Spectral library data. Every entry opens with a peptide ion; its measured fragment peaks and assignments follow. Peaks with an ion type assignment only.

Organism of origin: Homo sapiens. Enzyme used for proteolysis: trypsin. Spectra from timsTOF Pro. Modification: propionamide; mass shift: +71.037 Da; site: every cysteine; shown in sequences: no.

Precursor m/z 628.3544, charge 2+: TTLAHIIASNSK
1) 298.18|24 b(3)-H2O
2) 387.22|13 b(4)
3) 435.22|32 y(4)
4) 435.25|16 y(8) 2+
5) 435.27|23 int. LAHI
6) 470.76|26 y(9) 2+
7) 496.29|21 a(5)
8) 506.26|51 y(5)
9) 524.29|90 b(5)
10) 527.31|17 y(10) 2+
11) 577.83|11 y(11) 2+
12) 619.34|100 y(6)
13) 637.37|59 b(6)
14) 715.40|18 y(7)-NH3
15) 732.43|96 y(7)
16) 750.45|11 b(7)
17) 821.49|23 b(8)
18) 869.48|42 y(8)
19) 940.51|37 y(9)
20) 1053.61|20 y(10)
How sure: 0.99

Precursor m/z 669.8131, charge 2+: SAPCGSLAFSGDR
1) 329.13|4 int. PCG
2) 363.17|8 int. AFSG
3) 416.16|3 int. PCGS
4) 434.20|9 y(4)
5) 581.27|15 y(5)
6) 590.78|100 y(11) 2+
7) 600.28|9 int. PCGSLA
8) 626.29|4 y(12) 2+
9) 652.30|17 y(6)
10) 765.39|13 y(7)
11) 852.42|13 y(8)
12) 909.44|44 y(9)
13) 1083.49|14 y(10)
14) 1180.54|11 y(11)
How sure: 0.99